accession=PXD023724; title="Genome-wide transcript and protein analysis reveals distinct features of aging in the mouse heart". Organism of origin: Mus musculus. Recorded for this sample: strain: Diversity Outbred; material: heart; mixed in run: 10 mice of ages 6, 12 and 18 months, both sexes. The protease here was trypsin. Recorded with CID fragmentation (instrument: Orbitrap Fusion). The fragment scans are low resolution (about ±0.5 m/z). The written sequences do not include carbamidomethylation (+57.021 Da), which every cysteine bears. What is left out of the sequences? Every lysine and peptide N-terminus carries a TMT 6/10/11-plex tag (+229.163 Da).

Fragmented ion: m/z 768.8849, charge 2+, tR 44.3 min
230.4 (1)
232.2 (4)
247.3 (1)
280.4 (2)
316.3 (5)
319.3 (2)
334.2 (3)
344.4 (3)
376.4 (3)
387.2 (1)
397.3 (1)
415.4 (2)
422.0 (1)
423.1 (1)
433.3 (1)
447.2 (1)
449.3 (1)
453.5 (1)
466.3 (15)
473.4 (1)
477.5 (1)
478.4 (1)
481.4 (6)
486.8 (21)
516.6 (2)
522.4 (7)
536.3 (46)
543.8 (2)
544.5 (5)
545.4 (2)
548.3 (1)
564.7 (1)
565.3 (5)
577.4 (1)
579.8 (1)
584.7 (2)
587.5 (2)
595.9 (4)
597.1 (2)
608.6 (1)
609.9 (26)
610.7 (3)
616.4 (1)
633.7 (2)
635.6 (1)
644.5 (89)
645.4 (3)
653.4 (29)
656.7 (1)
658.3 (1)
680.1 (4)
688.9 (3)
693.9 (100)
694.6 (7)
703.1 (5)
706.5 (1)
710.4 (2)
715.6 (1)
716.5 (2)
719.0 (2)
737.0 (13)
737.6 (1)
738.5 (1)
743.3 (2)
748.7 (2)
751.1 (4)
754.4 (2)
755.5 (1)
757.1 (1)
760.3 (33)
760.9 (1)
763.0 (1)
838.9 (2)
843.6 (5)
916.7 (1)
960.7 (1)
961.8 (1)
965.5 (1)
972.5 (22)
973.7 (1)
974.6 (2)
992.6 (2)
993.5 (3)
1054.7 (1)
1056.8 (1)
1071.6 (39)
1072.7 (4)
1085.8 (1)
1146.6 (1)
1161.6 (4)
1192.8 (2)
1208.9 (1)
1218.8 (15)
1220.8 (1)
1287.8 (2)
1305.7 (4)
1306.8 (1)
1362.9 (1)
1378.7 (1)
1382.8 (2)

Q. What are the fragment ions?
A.
232.2 → y2 +VN
319.3 → y3 +S
466.3 → y4 +F
565.3 → y5 +V
344.4 → b1 +N
481.4 → b2 +H
644.5 → b3 +Y
843.6 → b5 +QA
972.5 → b6 +E
486.8 → b6(2+)
1071.6 → b7 +V
536.3 → b7(2+)
1218.8 → b8 +F
609.9 → b8(2+)
1305.7 → b9 +S
653.4 → b9(2+)
703.1 → b10(2+) +V
1287.8 → b9-H2O
693.9 → b10-H2O(2+)
316.3 → a1
760.3 → prec-H2O(2+)
645.4 → b3 13C
973.7 → b6 13C
1072.7 → b7 13C
1306.8 → b9 13C

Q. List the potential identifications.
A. NHYQAEVFSVN
Confidence in the match: almost certain
Alternative assignments: n/a

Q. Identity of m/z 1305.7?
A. The peak at m/z 1305.7 is b9: the first 9 residues (NHYQAEVFS), charge 1+.

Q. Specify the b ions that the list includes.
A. b1, b2, b3, b5, b6, b7, b8, b9 and b10.